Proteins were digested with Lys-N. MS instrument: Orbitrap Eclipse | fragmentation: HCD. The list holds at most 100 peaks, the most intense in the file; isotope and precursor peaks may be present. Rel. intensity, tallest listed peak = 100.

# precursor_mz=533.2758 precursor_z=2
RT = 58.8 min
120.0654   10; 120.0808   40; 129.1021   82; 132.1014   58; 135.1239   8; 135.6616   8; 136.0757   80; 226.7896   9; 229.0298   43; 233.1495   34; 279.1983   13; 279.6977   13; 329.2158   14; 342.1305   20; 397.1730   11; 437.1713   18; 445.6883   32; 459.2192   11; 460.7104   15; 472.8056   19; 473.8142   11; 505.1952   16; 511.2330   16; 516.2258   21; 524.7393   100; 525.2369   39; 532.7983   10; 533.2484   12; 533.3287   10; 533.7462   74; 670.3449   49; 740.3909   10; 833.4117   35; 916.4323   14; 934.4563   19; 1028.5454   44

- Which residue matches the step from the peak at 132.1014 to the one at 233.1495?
  It works out to 101.0481, which fits threonine (T) (residue mass 101.0477).

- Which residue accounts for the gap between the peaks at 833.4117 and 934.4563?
  The gap equals 101.0446 and corresponds to threonine (T), which has a residue mass of 101.0477.

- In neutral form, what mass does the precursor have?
  That works out to 1064.537 Da: (m/z − 1.00728) × 2.

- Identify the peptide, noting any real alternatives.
  1) KLSPEDYTL (confident, 99%)

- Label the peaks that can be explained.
  y(1) = 132.1014, y(2) = 233.1495, y(4) = 511.2330, b(3) = 329.2158, b(6) = 670.3449, b(7) = 833.4117, b(8) = 934.4563, b(8)-H2O = 916.4323, b(8)-NH3++ = 459.2192, PED internal = 342.1305, PEDY internal = 505.1952, imm Y = 136.0757

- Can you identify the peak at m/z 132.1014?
  Identity of m/z 132.1014: y(1) - the last residue (L), charge 1+.

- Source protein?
  Cathepsin D (CTSD, P07339), residues 348 to 356.

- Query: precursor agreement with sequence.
  Theoretical m/z 533.2768; mass error -1.8 ppm.